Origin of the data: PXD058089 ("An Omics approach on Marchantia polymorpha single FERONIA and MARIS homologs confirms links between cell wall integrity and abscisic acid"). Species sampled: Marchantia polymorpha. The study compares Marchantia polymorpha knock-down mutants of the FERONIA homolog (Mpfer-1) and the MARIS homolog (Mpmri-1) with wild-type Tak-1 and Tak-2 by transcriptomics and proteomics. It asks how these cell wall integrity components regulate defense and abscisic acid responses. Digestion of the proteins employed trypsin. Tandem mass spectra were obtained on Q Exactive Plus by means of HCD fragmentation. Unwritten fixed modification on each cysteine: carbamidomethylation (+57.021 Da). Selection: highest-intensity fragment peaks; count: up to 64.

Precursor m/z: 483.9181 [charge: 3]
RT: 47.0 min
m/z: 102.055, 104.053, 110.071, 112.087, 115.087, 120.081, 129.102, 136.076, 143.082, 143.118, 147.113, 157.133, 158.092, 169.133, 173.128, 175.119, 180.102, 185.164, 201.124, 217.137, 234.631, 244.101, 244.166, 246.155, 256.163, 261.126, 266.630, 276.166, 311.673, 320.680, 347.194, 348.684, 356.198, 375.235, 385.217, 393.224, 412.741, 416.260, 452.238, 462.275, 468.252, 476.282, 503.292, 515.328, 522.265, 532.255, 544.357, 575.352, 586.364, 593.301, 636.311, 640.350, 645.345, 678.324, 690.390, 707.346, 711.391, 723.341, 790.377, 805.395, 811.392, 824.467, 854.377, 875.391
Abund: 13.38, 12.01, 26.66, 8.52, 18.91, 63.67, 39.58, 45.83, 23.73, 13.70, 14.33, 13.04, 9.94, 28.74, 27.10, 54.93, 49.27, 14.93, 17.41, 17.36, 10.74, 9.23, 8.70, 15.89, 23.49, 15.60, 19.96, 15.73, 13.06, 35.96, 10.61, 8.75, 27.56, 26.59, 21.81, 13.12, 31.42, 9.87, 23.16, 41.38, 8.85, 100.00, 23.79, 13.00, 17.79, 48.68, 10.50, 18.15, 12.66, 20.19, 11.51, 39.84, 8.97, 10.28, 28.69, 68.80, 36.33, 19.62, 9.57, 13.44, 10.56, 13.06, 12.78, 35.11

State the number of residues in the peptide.
Number of residues: 12.

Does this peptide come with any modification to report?
Yes. Present: oxidation on M4.

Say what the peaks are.
  175.12 y(1)
  276.17 y(2)
  375.24 y(3)
  476.28 y(4)
  575.35 y(5)
  690.39 y(6)
  805.40 y(7)
  385.22 b(3)
  532.26 b(4)
  266.63 b(4) 2+
  645.35 b(5)
  875.39 b(7)
  158.09 y(1)-NH3
  120.08 b(2)-NH3 2+
  468.25 b(4)-CH4SO
  811.39 b(7)-CH4SO
  102.06 imm(E)
  104.05 imm(M)
  112.09 imm(R-NH3)

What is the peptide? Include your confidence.
RVEM(ox)LDDVTVTR
Match confidence: 99%
Likely also present: LM(ox)NAEFAR (2+, m/z 484.24): y(2) 246.16, b(2) 261.13, y(3) 393.22, y(4) 522.27, y(5) 593.30, y(6) 707.35, y(7) 854.38